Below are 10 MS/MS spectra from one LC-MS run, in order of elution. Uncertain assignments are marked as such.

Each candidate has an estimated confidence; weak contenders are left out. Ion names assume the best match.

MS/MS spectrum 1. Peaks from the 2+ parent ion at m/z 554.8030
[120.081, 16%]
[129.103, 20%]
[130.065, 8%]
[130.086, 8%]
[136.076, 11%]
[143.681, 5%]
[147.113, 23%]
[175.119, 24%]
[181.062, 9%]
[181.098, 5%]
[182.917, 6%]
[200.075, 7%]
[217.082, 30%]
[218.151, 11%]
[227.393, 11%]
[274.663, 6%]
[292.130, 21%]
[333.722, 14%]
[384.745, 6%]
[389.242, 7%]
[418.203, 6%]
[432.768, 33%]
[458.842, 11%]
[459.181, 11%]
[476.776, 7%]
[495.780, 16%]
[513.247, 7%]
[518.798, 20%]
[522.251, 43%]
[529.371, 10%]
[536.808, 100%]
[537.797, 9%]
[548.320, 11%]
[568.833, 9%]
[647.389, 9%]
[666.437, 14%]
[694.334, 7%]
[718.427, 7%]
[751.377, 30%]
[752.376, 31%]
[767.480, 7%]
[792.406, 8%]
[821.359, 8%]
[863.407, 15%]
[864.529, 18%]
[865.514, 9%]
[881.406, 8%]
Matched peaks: 147.113 [y1 +K]; 218.151 [y2 +A]; 529.371 [y5 +LVV]; 666.437 [y6 +H]; 333.722 [y6++]; 767.480 [y7 +T]; 864.529 [y8 +P]; 432.768 [y8++]; 129.103 [y1-H2O]; 130.086 [y1-NH3]; 217.082 [a2]; 548.320 [int PTHLV]; 647.389 [int PTHLVV]
Leading candidate: DEPTHLVVAK - near certain
Modifications: none
Calculated mass: 1107.5924 Da
Cleavages seen: 6 of 9
Protein match: Efflux transporter, RND family protein, MFP subunit (SPD_0686, A0A0H2ZLT7)
Organism: Streptococcus pneumoniae
Precursor neutral mass: 1107.591 Da
Order not fixed by the main ion series: D1-E2, L6-V8

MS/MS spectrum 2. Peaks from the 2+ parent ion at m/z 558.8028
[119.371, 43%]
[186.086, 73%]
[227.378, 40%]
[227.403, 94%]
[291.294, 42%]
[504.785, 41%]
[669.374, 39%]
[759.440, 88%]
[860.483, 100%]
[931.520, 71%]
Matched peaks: 759.440 [y7]; 860.483 [y8 +T]; 931.520 [y9 +A]; 186.086 [b2 +AN]
Leading candidate: ANATETLAGLR - very likely
Modifications: none
Calculated mass: 1115.5935 Da
Cleavages seen: 3 of 10
Protein match: Pneumococcal histidine triad protein A (phpA, A0A0H2ZRF0)
Organism: Streptococcus pneumoniae
Precursor neutral mass: 1115.591 Da
Order not fixed by the main ion series: A1-N2, E5-R11

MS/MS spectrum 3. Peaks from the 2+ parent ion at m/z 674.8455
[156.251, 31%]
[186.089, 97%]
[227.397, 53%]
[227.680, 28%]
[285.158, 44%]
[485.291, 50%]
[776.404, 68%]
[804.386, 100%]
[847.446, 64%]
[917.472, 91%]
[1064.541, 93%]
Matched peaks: 804.386 [y7]; 917.472 [y8 +L]; 1064.541 [y9 +F]; 186.089 [b2 +GQ]; 285.158 [b3 +V]
Leading candidate: GQVFLSDEQVAR - very likely
Modifications: none
Calculated mass: 1347.6783 Da
Cleavages seen: 4 of 11
Protein match: tRNA-binding domain-containing protein (SPD_1713, A0A0H2ZLZ0)
Organism: Streptococcus pneumoniae
Precursor neutral mass: 1347.676 Da
Order not fixed by the main ion series: G1-Q2, S6-R12

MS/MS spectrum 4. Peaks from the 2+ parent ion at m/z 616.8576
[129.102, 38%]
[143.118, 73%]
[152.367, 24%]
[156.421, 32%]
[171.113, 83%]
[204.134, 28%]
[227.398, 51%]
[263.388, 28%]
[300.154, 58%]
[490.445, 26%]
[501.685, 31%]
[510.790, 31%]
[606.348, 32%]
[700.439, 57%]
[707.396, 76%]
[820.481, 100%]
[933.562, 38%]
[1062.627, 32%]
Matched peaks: 606.348 [y6]; 707.396 [y7 +T]; 820.481 [y8 +I]; 933.562 [y9 +L]; 171.113 [b2 +AV]; 300.154 [b3 +E]; 129.102 [y1-H2O]; 143.118 [a2]
Leading candidate: AVELITSTATVK - very likely
Modifications: none
Calculated mass: 1231.7024 Da
Cleavages seen: 5 of 11
Protein match: Trigger factor (tig, Q04M73)
Organism: Streptococcus pneumoniae
Precursor neutral mass: 1231.701 Da
Order not fixed by the main ion series: A1-V2, S7-K12

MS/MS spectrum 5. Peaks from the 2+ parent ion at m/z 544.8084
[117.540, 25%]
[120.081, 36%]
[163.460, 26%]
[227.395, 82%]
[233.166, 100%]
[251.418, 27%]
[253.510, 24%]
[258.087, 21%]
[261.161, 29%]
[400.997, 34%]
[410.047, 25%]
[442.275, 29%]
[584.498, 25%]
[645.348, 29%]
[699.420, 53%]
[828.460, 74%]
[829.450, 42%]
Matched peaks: 442.275 [y4]; 699.420 [y7 +SAV]; 828.460 [y8 +E]; 261.161 [b2 +FI]; 233.166 [a2]; 120.081 [immonium F]
Leading candidate: FIESAVAVPR - very likely
Modifications: none
Calculated mass: 1087.6026 Da
Cleavages seen: 3 of 9
Protein match: D-alanine--D-alanyl carrier protein ligase (dltA, Q04HZ7)
Organism: Streptococcus pneumoniae
Precursor neutral mass: 1087.602 Da
Order not fixed by the main ion series: F1-I2, S4-V6, A7-R10

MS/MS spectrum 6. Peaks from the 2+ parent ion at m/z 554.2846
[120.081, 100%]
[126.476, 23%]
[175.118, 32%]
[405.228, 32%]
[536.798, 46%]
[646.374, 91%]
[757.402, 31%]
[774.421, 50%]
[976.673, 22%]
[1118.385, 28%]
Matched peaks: 175.118 [y1 +R]; 405.228 [y3 +MV]; 646.374 [y5 +QI]; 774.421 [y6 +Q]; 757.402 [y6-NH3]; 120.081 [immonium F]
Leading candidate: ADFQQIMVR - near certain
Modifications: none
Calculated mass: 1106.5543 Da
Cleavages seen: 4 of 8
Protein match: ABC transporter, substrate-binding protein (SPD_0150, A0A0H2ZR50)
Organism: Streptococcus pneumoniae
Precursor neutral mass: 1106.555 Da
Order not fixed by the main ion series: A1-F3, Q5-I6, M7-V8

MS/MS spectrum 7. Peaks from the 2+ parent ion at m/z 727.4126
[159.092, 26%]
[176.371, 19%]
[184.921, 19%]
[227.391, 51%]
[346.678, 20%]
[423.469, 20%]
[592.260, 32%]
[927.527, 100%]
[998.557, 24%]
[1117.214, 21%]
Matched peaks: 927.527 [y9]; 998.557 [y10 +A]; 159.092 [immonium W]
Leading candidate: VAVWAPEGVAVVTR - toss-up
Precursor neutral mass: 1452.811 Da

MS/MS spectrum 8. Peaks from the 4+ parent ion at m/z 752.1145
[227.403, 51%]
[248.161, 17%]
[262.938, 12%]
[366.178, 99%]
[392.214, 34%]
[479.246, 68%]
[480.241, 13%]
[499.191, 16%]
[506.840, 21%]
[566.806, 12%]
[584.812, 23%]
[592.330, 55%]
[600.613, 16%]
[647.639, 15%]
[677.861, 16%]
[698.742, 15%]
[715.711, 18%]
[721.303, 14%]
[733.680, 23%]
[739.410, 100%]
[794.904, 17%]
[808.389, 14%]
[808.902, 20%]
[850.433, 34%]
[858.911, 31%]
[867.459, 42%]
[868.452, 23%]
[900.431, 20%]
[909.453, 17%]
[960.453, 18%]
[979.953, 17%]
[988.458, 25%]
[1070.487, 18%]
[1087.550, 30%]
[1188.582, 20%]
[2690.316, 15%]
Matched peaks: 248.161 [y2 +TK]; 392.214 [y4 +GS]; 479.246 [y5 +S]; 592.330 [y6 +L]; 739.410 [y7 +F]; 867.459 [y8 +Q]; 1087.550 [y10 +GY]; 1188.582 [y11 +T]; 366.178 [b3 +DIH]; 808.389 [b13++]; 858.911 [b14++ +T]; 988.458 [b17++ +TTG]; 850.433 [y8-NH3]; 900.431 [b15-H2O++]; 979.953 [b17-NH3++]
Leading candidate: DIHPEYRPVVFM[+15.9949]DTTTGYQFLSGSTK - very likely
Modifications: oxidation on M12
Calculated mass: 3004.4277 Da
Cleavages seen: 12 of 25
Protein match: Large ribosomal subunit protein bL31B (rpmE2, Q04K26)
Organism: Streptococcus pneumoniae
Precursor neutral mass: 3004.429 Da
Order not fixed by the main ion series: D1-H3, P4-D13, G23-S24, T25-K26

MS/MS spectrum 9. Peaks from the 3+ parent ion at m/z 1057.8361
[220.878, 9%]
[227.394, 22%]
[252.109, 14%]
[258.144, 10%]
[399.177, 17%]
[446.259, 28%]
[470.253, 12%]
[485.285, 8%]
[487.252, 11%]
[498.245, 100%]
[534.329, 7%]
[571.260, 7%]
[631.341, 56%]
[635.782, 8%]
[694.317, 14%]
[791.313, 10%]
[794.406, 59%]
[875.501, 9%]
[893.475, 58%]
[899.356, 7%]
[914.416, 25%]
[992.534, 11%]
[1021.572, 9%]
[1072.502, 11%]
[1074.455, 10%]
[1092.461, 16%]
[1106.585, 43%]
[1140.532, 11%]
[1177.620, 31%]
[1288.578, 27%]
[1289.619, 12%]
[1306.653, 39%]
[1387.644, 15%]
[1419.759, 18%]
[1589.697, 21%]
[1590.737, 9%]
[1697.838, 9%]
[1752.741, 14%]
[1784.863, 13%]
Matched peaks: 446.259 [y4]; 631.341 [y6 +GQ]; 794.406 [y7 +Y]; 893.475 [y8 +V]; 992.534 [y9 +V]; 1106.585 [y10 +N]; 1177.620 [y11 +A]; 1306.653 [y12 +E]; 1419.759 [y13 +I]; 1697.838 [y15 +DY]; 1784.863 [y16 +S]; 252.109 [b2 +HN]; 399.177 [b3 +F]; 498.245 [b4 +V]; 914.416 [b8]; 1072.502 [b10 +GT]; 1288.578 [b12 +SE]; 1387.644 [b13 +V]; 694.317 [b13++]; 1589.697 [b15 +SD]; 1752.741 [b16 +Y]; 258.144 [y2-H2O]; 1289.619 [y12-NH3]; 571.260 [b11-H2O++]; 635.782 [b12-H2O++]; 470.253 [a4]
Leading candidate: HNFVPM[+15.9949]TAGTSEVSDYIEANVVYGQGLEK - near certain
Modifications: oxidation on M6
Calculated mass: 3170.4866 Da
Cleavages seen: 18 of 28
Protein match: 3-oxoacyl-[acyl-carrier-protein] synthase 2 (fabF, A0A0H2ZMK1)
Organism: Streptococcus pneumoniae
Precursor neutral mass: 3170.486 Da
Order not fixed by the main ion series: H1-N2, P5-A8, G9-T10, S11-E12, G24-Q25, G26-K29

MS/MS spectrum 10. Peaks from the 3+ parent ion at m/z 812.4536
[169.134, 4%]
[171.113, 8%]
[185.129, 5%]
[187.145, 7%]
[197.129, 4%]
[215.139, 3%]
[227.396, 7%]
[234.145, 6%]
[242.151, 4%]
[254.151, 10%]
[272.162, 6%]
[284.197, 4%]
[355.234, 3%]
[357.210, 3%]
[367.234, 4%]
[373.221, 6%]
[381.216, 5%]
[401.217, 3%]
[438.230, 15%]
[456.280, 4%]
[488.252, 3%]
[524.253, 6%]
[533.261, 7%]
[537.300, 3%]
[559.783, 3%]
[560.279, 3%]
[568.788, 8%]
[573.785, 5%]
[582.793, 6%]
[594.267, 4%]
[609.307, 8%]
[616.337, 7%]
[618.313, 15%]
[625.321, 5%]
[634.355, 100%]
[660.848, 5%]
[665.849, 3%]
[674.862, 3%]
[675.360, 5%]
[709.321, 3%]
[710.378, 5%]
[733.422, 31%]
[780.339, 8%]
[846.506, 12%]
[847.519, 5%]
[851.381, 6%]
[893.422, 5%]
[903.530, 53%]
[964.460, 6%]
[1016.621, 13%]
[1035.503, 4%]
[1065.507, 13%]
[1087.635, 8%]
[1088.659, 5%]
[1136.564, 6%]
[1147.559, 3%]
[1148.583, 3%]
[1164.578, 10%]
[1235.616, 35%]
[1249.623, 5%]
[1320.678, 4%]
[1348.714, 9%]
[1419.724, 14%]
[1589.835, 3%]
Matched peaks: 234.145 [y2 +SK]; 381.216 [y3 +F]; 438.230 [y4 +G]; 537.300 [y5 +V]; 634.355 [y6 +P]; 733.422 [y7 +V]; 846.506 [y8 +I]; 903.530 [y9 +G]; 1016.621 [y10 +L]; 1087.635 [y11 +A]; 171.113 [b2 +VA]; 272.162 [b3 +T]; 456.280 [b5 +IA]; 1065.507 [b10]; 533.261 [b10++]; 1164.578 [b11 +V]; 582.793 [b11++]; 1235.616 [b12 +A]; 618.313 [b12++]; 1348.714 [b13 +L]; 674.862 [b13++]; 1419.724 [b14 +A]; 710.378 [b14++]; 1589.835 [b16 +LG]; 616.337 [y6-H2O]; 254.151 [b3-H2O]; 367.234 [b4-H2O]; 524.253 [b10-H2O++]; 1147.559 [b11-NH3]; 573.785 [b11-H2O++]; 609.307 [b12-H2O++]; 665.849 [b13-H2O++]; 169.134 [int VP-CO]; 185.129 [int IA]; 187.145 [int TI-CO]; 197.129 [int VP]; 215.139 [int TI]; 242.151 [int ALG]; 284.197 [int VAL]; 355.234 [int VALA]; 357.210 [int ATIA]; 401.217 [int PVGF]; 488.252 [int PVGFS]; 675.360 [b13++ iso1]
Leading candidate: VATIAWGNHDVALALGIVPVGFSK - near certain
Modifications: none
Calculated mass: 2434.3373 Da
Cleavages seen: 16 of 23
Protein match: Iron-compound ABC transporter, iron compound-binding protein (SPD_0915, A0A0H2ZRN8)
Organism: Streptococcus pneumoniae
Precursor neutral mass: 2434.339 Da
Order not fixed by the main ion series: V1-A2, I4-A5, W6-D10, S23-K24

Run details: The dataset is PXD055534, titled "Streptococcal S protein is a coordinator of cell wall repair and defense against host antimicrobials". Source species: Streptococcus pneumoniae D39. Sample details: strain: D39; material: cell lysate; medium: C+Y medium; time: exponential phase (OD600 0.2); extract: GFP-Trap pull-down. The digestion used trypsin. Data acquired on Orbitrap Exploris 480.